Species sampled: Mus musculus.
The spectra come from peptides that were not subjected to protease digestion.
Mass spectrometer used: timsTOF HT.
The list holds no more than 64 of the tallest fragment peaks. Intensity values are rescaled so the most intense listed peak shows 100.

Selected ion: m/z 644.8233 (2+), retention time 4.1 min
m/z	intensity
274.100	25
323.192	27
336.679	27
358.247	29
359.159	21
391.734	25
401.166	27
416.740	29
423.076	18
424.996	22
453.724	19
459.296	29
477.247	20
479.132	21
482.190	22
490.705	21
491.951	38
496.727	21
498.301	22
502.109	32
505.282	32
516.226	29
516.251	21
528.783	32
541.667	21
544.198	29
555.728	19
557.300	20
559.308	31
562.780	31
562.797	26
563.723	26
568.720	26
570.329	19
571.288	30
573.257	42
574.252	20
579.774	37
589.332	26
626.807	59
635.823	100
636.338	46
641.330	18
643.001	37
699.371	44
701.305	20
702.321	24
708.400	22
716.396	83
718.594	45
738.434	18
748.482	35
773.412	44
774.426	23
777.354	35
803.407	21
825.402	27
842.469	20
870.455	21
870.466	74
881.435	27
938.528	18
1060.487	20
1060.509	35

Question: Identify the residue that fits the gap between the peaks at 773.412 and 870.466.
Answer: A difference of 97.054 is observed; it matches proline (P), residue mass 97.053.

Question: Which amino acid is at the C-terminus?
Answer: E = glutamate.

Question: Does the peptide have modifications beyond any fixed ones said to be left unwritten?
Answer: The answer is no.

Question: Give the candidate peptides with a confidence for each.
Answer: TKKTEQGPPSSE
Assignment confidence: 99%
Not ruled out: n/a

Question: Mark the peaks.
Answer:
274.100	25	unknown
323.192	27	unknown
336.679	27	unknown
358.247	29	b3
359.159	21	unknown
391.734	25	unknown
401.166	27	y4-18
416.740	29	unknown
423.076	18	unknown
424.996	22	unknown
453.724	19	unknown
459.296	29	b4
477.247	20	unknown
479.132	21	unknown
482.190	22	unknown
490.705	21	unknown
491.951	38	unknown
496.727	21	unknown
498.301	22	unknown
502.109	32	unknown
505.282	32	unknown
516.226	29	y5
516.251	21	unknown
528.783	32	unknown
541.667	21	unknown
544.198	29	unknown
555.728	19	unknown
557.300	20	unknown
559.308	31	unknown
562.780	31	b11-17^2+
562.797	26	unknown
563.723	26	unknown
568.720	26	unknown
570.329	19	b5-18
571.288	30	b11^2+
573.257	42	y6
574.252	20	unknown
579.774	37	unknown
589.332	26	unknown
626.807	59	unknown
635.823	100	p-18^2+
636.338	46	unknown
641.330	18	unknown
643.001	37	unknown
699.371	44	b6-17
701.305	20	y7
702.321	24	unknown
708.400	22	unknown
716.396	83	b6
718.594	45	unknown
738.434	18	unknown
748.482	35	unknown
773.412	44	b7
774.426	23	unknown
777.354	35	unknown
803.407	21	unknown
825.402	27	unknown
842.469	20	a8
870.455	21	unknown
870.466	74	b8
881.435	27	unknown
938.528	18	unknown
1060.487	20	unknown
1060.509	35	unknown

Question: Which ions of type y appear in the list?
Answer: y5, y6 and y7.